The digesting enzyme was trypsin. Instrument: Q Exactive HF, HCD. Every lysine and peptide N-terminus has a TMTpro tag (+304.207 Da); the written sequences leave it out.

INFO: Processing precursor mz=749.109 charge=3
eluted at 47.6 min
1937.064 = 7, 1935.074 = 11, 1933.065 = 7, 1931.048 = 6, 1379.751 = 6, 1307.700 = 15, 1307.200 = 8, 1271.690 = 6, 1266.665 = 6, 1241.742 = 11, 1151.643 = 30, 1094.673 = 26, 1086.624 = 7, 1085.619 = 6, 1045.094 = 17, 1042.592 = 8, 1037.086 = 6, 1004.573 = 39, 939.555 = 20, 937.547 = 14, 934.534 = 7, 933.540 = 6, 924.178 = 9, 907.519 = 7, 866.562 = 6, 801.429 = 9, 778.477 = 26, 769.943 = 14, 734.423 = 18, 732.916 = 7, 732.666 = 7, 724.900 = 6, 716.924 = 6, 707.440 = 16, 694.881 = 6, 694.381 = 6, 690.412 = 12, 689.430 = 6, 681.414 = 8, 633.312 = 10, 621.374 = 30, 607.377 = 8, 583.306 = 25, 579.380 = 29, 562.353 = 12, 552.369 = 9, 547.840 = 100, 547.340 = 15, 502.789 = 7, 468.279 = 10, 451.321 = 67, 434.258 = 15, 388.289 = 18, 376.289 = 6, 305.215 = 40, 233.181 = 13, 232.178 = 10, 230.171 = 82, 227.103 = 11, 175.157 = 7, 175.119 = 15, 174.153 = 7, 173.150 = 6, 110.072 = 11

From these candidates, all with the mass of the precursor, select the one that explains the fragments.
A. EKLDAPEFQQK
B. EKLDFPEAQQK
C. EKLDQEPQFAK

Which one? B, EKLDFPEAQQK. Ion matches (b and y): 11 for A, 18 for B and 8 for C.

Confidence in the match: confident, 99%
Fragment annotation: b4++ (547.84) | y1 (451.32) | tag ion (305.22) | y6 (1004.57) | b5++ (621.37) | y7 (1151.64) | y2 (579.38) | y4 (778.48) | b4 (1094.67) | b7++ (734.42) | y3 (707.44) | b1 (434.26) | b8++ (769.94) | y3-NH3 (690.41) | y2-NH3 (562.35) | int. PE (227.10) | b5 (1241.74) | y5 (907.52) | y6++ (502.79) | y3-H2O (689.43) | b2 (866.56) | y9 (1379.75) | y8 (1266.67)